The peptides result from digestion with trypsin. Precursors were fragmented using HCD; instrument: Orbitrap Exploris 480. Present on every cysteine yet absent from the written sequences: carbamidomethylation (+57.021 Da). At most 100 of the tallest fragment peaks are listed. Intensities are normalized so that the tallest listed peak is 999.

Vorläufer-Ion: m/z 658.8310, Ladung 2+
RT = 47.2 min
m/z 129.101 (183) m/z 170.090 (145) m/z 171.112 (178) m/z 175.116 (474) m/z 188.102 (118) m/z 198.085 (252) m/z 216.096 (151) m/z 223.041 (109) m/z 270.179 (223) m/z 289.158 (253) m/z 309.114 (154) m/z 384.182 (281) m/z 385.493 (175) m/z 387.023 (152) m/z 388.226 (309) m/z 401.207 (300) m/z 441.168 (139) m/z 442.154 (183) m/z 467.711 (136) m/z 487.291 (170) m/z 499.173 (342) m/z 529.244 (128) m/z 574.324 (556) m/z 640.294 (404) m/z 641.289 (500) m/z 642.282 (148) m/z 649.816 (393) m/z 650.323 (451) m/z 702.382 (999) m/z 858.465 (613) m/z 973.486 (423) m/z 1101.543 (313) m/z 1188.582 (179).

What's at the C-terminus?
That is arginine (R).

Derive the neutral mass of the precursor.
(m/z − 1.00728) × 2 = 1315.647 Da.

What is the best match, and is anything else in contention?
QSQDGVQSVVNR, very high, 99%

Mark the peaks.
175.116 is y1; 188.102 is a2; 198.085 is b2-H2O; 216.096 is b2; 289.158 is y2; 388.226 is y3; 441.168 is b4-H2O; 442.154 is b4-NH3; 487.291 is y4; 499.173 is b5-NH3; 574.324 is y5; 649.816 is parent-H2O²⁺; 650.323 is parent-H2O²⁺ isotope; 702.382 is y6; 858.465 is y8; 973.486 is y9; 1101.543 is y10; 1188.582 is y11

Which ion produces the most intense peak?
m/z 702.382 is labelled y6, which refers to the last 6 residues (QSVVNR), charge 1+.

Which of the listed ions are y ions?
y1, y2, y3, y4, y5, y6, y8, y9, y10 and y11.